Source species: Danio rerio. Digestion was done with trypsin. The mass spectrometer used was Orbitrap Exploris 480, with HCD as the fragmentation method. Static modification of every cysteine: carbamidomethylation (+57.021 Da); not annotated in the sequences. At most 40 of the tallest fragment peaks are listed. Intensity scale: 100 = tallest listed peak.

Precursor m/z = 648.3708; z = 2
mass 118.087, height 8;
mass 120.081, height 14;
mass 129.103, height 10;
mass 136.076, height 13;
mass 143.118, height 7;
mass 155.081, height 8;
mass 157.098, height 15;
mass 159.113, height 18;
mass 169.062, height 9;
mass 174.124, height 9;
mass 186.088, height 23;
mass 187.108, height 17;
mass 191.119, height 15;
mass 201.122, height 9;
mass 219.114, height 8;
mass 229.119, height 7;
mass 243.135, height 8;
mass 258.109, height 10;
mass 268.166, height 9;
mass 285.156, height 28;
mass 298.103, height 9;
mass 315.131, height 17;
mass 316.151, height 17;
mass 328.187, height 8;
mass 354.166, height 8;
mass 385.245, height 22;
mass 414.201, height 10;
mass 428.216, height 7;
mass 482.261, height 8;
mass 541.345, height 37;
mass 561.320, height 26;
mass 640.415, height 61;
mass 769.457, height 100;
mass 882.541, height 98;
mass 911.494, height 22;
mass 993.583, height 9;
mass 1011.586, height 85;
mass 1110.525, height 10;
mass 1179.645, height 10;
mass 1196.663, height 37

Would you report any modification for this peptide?
None.

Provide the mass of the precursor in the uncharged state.
Take the m/z, subtract 1.00728, multiply what remains by 2, and you get 1294.727 Da.

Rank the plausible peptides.
VGQELEVRPGIV - 0.99

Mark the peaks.
769.46 -> y7, 882.54 -> y8, 1011.59 -> y9, 640.42 -> y6, 541.35 -> y5, 1196.66 -> y11, 285.16 -> b3, 561.32 -> y10-H2O^2+, 186.09 -> internal-GQ, 911.49 -> b8, 385.25 -> y4, 315.13 -> internal-GQE, 157.10 -> b2, 129.10 -> a2, 258.11 -> internal-QE, 414.20 -> b4, 1179.65 -> y11-NH3, 201.12 -> internal-EV-CO, 993.58 -> y9-H2O, 268.17 -> internal-PGI, 155.08 -> internal-PG, 243.14 -> internal-EL, 118.09 -> y1, 229.12 -> internal-EV, 428.22 -> internal-GQEL

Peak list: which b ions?
b2, b3, b4 and b8.